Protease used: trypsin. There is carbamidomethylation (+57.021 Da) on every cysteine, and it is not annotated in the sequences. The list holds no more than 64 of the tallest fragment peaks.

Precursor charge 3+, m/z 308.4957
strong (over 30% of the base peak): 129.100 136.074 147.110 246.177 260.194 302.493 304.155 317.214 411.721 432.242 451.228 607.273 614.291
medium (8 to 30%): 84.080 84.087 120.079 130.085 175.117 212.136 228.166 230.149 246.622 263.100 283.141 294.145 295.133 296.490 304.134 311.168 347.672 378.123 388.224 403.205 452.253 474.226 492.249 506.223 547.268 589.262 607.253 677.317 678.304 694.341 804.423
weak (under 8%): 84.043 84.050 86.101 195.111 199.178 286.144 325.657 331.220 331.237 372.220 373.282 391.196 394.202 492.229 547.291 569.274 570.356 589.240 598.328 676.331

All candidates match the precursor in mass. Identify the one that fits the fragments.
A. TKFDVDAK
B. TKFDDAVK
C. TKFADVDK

B

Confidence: high
Ion assignments: [(147.110, "y1 +K"), (246.177, "y2 +V"), (317.214, "y3 +A"), (432.242, "y4 +D"), (547.268, "y5 +D"), (694.341, "y6 +F"), (347.672, "y6^2"), (411.721, "y7^2 +K"), (230.149, "b2 +TK"), (492.249, "b4 +FD"), (246.622, "b4^2"), (607.273, "b5 +D"), (304.134, "b5^2"), (678.304, "b6 +A"), (129.100, "y1-H2O"), (130.085, "y1-NH3"), (676.331, "y6-H2O"), (677.317, "y6-NH3"), (804.423, "y7-H2O"), (403.205, "y7-NH3^2"), (212.136, "b2-H2O"), (474.226, "b4-H2O"), (589.262, "b5-H2O"), (295.133, "b5-H2O^2"), (302.493, "precursor-H2O^3"), (263.100, "internal FD"), (391.196, "internal KFD"), (506.223, "internal KFDD"), (84.080, "imm K-NH3"), (120.079, "imm F")]